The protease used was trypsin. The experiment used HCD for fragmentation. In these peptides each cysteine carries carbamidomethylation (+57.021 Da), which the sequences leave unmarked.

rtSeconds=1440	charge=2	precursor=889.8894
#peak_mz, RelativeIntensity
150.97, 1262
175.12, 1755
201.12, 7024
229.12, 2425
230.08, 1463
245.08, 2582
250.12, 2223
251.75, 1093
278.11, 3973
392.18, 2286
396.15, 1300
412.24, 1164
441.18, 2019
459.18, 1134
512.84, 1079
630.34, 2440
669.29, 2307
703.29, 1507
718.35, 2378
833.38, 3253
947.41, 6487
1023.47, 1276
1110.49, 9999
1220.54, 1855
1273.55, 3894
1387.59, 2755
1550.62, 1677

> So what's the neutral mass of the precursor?
Taking the proton mass 1.00728 off the m/z and then multiplying by 2 gives 1777.764 Da.

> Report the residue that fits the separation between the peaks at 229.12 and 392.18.
Subtraction gives 163.06, which matches the residue mass of tyrosine (Y) (163.06).

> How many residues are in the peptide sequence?
It contains 14 residues.

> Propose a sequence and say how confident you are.
#1 DIYNYYNDENNSVR 99%

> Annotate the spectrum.
ion	m/z
y1	175.12
a2	201.12
b2	229.12
int(ND)	230.08
int(DE)	245.08
int(YN-CO)	250.12
int(YN)	278.11
b3	392.18
int(YNY)	441.18
b5	669.29
y6	718.35
y7	833.38
y8	947.41
y9	1110.49
y10	1273.55
y11	1387.59

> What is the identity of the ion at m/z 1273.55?
m/z 1273.55: y10, the last 10 residues (YYNDENNSVR), charge 1+.